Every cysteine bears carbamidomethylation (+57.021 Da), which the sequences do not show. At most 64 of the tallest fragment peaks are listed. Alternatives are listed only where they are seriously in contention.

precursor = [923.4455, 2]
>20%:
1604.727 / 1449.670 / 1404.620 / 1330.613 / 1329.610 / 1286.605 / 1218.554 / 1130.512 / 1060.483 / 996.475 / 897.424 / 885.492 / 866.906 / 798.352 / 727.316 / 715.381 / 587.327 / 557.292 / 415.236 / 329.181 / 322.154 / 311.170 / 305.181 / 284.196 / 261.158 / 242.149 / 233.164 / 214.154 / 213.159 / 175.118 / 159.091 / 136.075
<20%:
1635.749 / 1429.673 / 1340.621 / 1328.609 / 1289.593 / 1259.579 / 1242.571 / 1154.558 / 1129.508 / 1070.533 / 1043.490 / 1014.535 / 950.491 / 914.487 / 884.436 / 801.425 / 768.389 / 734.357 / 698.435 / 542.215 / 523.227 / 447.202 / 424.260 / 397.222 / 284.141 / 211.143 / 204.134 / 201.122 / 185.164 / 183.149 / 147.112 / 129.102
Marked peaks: y1 147.11; y2 204.13; y3 305.18; y8 884.44; y10 1070.53; y12 1286.61; y13 1449.67; y14 1635.75; y15++ 866.91; b2 211.14; b3 397.22; y1-H2O 129.10; a2 183.15; internal PWY 447.20; imm(Y) 136.08; imm(W) 159.09
Best candidate: LPWYSESVDSTYLTGK (0.99)
Modified residues: none; Error: -3.7 ppm; Explained intensity: 22%

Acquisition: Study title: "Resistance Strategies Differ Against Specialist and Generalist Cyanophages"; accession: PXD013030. Conditions of this sample: organism: Synechococcus; treatment: cyanophage infection. The enzyme used for digestion was trypsin. MS/MS on Q Exactive, fragmentation by HCD.